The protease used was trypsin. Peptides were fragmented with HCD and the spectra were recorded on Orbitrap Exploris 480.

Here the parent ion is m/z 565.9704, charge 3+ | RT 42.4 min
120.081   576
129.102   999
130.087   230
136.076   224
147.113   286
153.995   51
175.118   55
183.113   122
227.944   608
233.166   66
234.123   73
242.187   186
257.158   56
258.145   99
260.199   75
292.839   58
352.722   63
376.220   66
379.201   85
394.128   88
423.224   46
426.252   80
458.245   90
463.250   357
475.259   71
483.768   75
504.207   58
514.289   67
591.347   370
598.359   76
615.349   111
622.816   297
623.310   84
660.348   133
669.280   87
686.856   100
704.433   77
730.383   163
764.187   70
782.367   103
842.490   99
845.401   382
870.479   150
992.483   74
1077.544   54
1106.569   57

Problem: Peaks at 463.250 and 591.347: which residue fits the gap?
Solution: The gap comes to 128.097. The residue that fits is lysine (K), residue mass 128.095.

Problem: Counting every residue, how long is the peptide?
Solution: Its length is 14 residues.

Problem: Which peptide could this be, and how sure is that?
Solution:
#1 (pyro)-QVLKYDDFLKSTQK 0.99

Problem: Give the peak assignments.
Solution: 147.113 y1, 376.220 y3, 463.250 y4, 591.347 y5, 704.433 y6, 352.722 y6^2, 426.252 y7^2, 483.768 y8^2, 622.816 y10^2, 686.856 y11^2, 458.245 y11^3, 615.349 b5, 730.383 b6, 845.401 b7, 992.483 b8, 129.102 y1-H2O, 130.087 y1-NH3, 258.145 y2-NH3, 475.259 y8-NH3^2, 183.113 a2, 242.187 internal LK, 394.128 internal YDD, 120.081 imm F, 136.076 imm Y